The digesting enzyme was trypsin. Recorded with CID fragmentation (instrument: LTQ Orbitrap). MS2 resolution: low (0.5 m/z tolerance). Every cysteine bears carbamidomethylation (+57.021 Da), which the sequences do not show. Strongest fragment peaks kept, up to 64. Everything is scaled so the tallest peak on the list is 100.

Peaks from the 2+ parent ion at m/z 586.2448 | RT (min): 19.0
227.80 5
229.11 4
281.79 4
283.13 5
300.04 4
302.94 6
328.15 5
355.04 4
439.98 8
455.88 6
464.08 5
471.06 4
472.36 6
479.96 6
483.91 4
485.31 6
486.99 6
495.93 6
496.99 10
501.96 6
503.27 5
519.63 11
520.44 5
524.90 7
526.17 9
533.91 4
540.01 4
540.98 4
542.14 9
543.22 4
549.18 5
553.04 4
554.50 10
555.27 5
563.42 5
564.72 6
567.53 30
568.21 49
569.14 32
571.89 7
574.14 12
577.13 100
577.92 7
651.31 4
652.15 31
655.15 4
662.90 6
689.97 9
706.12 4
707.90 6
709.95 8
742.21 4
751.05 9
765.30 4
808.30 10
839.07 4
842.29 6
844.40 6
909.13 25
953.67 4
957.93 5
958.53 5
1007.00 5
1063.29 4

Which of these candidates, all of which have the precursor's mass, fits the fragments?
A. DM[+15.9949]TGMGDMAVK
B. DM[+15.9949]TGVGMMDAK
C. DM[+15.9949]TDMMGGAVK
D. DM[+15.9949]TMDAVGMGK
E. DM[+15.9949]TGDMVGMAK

It is B, DM[+15.9949]TGVGMMDAK. Compare the matched b and y ions: 5 for A, 9 for B, 3 for C, 3 for D and 3 for E.

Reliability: secure
Ions assigned: y4 = 464.08, y6 = 652.15, y7 = 751.05, y8 = 808.30, y9 = 909.13, y10-H2O²⁺ = 519.63